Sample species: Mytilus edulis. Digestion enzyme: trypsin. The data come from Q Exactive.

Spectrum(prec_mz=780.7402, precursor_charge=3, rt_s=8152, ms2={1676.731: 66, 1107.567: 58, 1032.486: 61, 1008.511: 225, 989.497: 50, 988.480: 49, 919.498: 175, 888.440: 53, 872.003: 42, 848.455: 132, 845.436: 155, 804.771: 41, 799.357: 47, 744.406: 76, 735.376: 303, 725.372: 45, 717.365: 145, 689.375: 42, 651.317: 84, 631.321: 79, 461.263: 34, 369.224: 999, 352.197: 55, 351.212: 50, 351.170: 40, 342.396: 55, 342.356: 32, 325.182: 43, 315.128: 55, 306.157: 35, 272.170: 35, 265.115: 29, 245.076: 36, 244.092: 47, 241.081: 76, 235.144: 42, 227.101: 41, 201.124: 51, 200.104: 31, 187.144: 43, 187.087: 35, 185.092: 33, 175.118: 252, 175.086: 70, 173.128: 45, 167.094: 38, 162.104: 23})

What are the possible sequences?
EHGLQGILAQDAVYTIFDPPR 99%

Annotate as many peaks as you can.
y3 (369.224), b7 (735.376), y1 (175.118), y8 (1008.511), b9 (919.498), y7 (845.436), b7-H2O (717.365), b8 (848.455), y5 (631.321), y6 (744.406), y9 (1107.567), y3-NH3 (352.197), AQD internal (315.128), y3-H2O (351.212), QD internal (244.092), y2 (272.170), AQ internal (200.104), YT internal (265.115)

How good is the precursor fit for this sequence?
Error +3.3 ppm vs. calculated m/z 780.7376.

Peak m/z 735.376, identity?
That peak, m/z 735.376, is b7: the first 7 residues (EHGLQGI), charge 1+.

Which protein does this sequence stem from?
Constitutive coactivator of PPAR-gamma-like protein 1,Constitutive coactivator of PPAR-gamma-like protein 2 (MEDL_65602, A0A8S3VKE3), residues 176 to 196.